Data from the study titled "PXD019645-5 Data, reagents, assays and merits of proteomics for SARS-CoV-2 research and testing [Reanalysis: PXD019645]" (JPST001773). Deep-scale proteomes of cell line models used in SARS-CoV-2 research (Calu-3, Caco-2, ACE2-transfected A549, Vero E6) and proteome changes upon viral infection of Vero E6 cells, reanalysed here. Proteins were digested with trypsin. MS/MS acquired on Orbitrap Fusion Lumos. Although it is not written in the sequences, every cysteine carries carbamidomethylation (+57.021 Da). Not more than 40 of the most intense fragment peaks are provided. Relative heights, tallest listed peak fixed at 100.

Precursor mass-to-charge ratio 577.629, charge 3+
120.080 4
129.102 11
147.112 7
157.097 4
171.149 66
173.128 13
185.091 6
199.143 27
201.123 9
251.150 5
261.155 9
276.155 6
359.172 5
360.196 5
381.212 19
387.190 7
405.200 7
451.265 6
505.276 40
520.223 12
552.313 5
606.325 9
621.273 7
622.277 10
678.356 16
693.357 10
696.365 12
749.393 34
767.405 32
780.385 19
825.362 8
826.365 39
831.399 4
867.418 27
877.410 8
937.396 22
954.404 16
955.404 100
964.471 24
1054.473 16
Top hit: TVLHTGSAPSSSTPFNK (confidence 0.99)
Modified residues: none
Formula: C75H119N21O26
Calculated mass: 1729.8635 Da
Explained intensity: 45%
Backbone bonds with an ion: 12 of 16
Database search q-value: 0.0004
Precursor neutral mass: 1729.865 Da
Order not shown by the fragments: T1-V2, L3-H4, G6-S7, P14-F15
Explained peaks: 120.080 = immonium F, 129.102 = y1-H2O, 147.112 = y1, 157.097 = internal PS-CO, 173.128 = a2, 185.091 = internal PS, 201.123 = b2, 251.150 = internal LH, 261.155 = y2, 359.172 = internal PFN, 451.265 = b4, 505.276 = y4, 552.313 = b5, 606.325 = y5, 678.356 = b7-H2O, 693.357 = y6, 696.365 = b7, 749.393 = b8-H2O, 767.405 = b8, 780.385 = y7, 867.418 = y8, 964.471 = y9